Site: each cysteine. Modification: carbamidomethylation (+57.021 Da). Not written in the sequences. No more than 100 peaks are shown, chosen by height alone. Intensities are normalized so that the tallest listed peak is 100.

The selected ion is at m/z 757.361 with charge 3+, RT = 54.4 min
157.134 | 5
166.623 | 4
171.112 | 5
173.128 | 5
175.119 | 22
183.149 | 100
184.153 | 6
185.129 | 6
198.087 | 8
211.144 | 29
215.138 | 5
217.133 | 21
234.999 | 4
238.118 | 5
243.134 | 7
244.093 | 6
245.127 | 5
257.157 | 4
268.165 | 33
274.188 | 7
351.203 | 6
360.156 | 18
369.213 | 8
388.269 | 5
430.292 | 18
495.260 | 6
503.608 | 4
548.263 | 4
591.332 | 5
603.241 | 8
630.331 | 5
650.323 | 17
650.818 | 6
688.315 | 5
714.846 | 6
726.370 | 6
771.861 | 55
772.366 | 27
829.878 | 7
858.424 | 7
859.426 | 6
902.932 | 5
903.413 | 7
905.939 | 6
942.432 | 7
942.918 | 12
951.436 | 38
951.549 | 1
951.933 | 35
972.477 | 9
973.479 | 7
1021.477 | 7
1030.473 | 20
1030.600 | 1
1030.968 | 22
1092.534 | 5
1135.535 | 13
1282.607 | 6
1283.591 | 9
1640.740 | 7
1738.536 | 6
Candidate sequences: {"PLGTPFDNEFYNGLCDRVR": 0.99}
Elemental formula: C100H148N28O31S
Share of listed intensity explained: 82%
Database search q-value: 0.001
Source protein: Complement component C9 (C9, Q62930)
Position in protein: 165-183
Precursor neutral mass: 2269.061 Da
Order taken from the database: P1-L2, P5-D7, F10-Y11, N12-D16
Annotation: 183.149: a2+ | 771.861: y12++ | 951.436: y15++ | 951.933: y15++ iso1 | 268.165: b3+ | 211.144: b2+ | 772.366: y12++ iso1 | 1030.968: y17++ iso1 | 175.119: y1+ | 217.133: internal PF-CO | 1030.473: y17++ | 360.156: internal PFD | 430.292: y3+ | 650.323: y10++ | 1135.535: y9-NH3+ | 942.918: y15-NH3++ | 972.477: y8-NH3+ | 603.241: internal PFDNE | 369.213: b4+ | 1640.740: y13-NH3+ | 858.424: y7-NH3+ | 1021.477: y17-H2O++ | 942.432: y15-H2O++ | 973.479: y8-NH3+ iso1 | 274.188: y2+ | 351.203: b4-H2O+ | 714.846: y11++ | 1282.607: y10-NH3+ | 495.260: y8++ | 184.153: a2+ iso1 | 244.093: internal NE | 859.426: y7-NH3+ iso1 | 688.315: y5-NH3+ | 171.112: internal LG | 245.127: internal PF | 257.157: y2-NH3+

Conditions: Taxonomy: Rattus rattus. Sample details: material: limb bone; extract: acid-insoluble guanidine hydrochloride extract. The digestion used trypsin. The instrument used was Q Exactive HF.